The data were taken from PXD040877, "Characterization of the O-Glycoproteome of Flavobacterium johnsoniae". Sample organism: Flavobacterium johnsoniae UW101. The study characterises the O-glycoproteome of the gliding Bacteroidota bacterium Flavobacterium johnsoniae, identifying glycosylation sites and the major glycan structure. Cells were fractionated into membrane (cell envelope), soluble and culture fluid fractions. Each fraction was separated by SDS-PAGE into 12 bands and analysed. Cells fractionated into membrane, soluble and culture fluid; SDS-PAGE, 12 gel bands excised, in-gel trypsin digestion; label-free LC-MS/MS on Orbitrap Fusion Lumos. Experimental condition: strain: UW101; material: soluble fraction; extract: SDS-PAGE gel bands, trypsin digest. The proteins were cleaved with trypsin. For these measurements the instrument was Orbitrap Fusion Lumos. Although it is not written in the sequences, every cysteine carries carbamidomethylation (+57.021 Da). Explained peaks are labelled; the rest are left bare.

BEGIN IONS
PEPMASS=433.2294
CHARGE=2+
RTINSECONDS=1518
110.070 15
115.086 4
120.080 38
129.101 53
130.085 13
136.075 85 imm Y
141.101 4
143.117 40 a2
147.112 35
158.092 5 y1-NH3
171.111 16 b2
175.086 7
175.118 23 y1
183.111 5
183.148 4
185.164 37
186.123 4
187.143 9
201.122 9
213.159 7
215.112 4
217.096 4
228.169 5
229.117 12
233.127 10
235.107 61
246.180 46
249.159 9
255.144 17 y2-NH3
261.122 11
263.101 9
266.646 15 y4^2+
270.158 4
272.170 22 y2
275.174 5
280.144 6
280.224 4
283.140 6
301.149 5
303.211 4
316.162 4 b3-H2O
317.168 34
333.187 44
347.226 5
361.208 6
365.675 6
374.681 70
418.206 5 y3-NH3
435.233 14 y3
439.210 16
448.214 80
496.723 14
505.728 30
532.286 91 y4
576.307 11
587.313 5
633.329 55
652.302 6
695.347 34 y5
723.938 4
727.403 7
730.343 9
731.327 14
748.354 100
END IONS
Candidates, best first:
1) AVYPYPR [probable, 95%]
Mods: none | Elemental formula: C42H60N10O10 | Calculated mass: 864.4494 Da | Mass error: -5.9 ppm | Intensity explained: 28% | Cleavages seen: 5 of 6 | Source protein: Transcriptional regulator, GntR family (Fjoh_4217, A5FC46) | Location: 225-231 | Protein's organism: Flavobacterium johnsoniae | Neutral mass: 864.444 Da | Order not shown by the fragments: A1-V2